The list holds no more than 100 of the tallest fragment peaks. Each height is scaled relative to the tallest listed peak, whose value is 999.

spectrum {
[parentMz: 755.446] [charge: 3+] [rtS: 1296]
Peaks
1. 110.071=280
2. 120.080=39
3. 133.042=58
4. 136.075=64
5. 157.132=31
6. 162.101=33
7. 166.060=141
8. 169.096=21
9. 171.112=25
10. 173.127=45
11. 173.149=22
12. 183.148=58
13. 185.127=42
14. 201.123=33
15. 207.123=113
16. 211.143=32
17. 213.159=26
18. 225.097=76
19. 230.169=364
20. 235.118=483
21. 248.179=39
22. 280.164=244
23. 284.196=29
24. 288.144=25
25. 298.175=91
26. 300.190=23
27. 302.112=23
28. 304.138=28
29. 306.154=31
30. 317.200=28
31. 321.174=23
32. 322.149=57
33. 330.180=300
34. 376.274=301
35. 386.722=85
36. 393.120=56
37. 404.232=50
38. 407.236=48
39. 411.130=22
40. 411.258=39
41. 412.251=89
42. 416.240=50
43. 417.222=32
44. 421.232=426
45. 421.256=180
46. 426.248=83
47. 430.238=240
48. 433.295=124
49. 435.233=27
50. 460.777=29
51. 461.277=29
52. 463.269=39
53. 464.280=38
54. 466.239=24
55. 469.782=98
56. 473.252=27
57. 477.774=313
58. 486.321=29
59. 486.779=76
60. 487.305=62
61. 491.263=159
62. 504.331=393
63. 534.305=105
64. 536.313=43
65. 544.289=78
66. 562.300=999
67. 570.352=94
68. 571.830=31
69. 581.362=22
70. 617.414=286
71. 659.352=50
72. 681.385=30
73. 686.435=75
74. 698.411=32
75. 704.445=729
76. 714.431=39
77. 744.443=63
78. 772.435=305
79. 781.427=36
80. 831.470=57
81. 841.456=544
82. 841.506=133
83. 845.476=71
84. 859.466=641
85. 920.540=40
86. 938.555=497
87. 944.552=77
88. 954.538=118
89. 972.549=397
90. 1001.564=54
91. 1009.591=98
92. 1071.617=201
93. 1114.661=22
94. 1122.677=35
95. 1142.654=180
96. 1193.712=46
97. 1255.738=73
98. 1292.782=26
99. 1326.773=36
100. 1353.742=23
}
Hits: {"[TMT6plex]-SSSAPLSLVALAPHSIQK[TMT6plex]": 0.99}
Mods: a TMT 6/10/11-plex tag on the N-terminus and a TMT 6/10/11-plex tag on K18 | Elemental formula: C96[13C]8H176N24[15N]2O29 | Theoretical neutral mass: 2263.3306 Da | Explained intensity: 77% | Bond coverage: 17 of 17 | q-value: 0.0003 | Neutral mass: 2263.316 Da | Residues the ladder does not order: none
Peak labels:
110.071  immonium H
157.132  int(AL-CO)
169.096  int(AP)
171.112  int(VA)
173.127  int(LS-CO)
183.148  int(PL-CO)
185.127  int(AL)
201.123  int(LS)
207.123  int(PH-CO)
211.143  int(PL)
213.159  int(LV)
225.097  int(HS)
230.169  intact tag
235.118  int(PH)
280.164  int(PLS-H2O)
284.196  int(LVA)
298.175  int(PLS)
300.190  int(SLV)
304.138  int(PHS-H2O)
306.154  int(APH)
317.200  b1
322.149  int(PHS)
376.274  y1
404.232  b2
411.258  int(PLSL)
412.251  y5-H2O++
421.256  y5++
435.233  int(PHSI)
460.777  y6-H2O++
461.277  y6-H2O++ isotope
463.269  a3
466.239  int(HSIQ)
469.782  y6++
473.252  b3-H2O
486.321  y2-H2O
487.305  y2-NH3
491.263  b3
504.331  y2
534.305  a4
544.289  b4-H2O
562.300  b4
581.362  int(PLSLVA)
617.414  y3
659.352  b5
686.435  y4-H2O
704.445  y4
744.443  a6
772.435  b6
831.470  a7
841.456  b7-H2O
841.506  y5
859.466  b7
920.540  y6-H2O
938.555  y6
944.552  a8
954.538  b8-H2O
972.549  b8
1009.591  y7
1071.617  b9
1114.661  a10
1122.677  y8
1142.654  b10
1193.712  y9
1255.738  b11
1292.782  y10
1326.773  b12

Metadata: The enzyme used for digestion was trypsin. Dissociation method: HCD.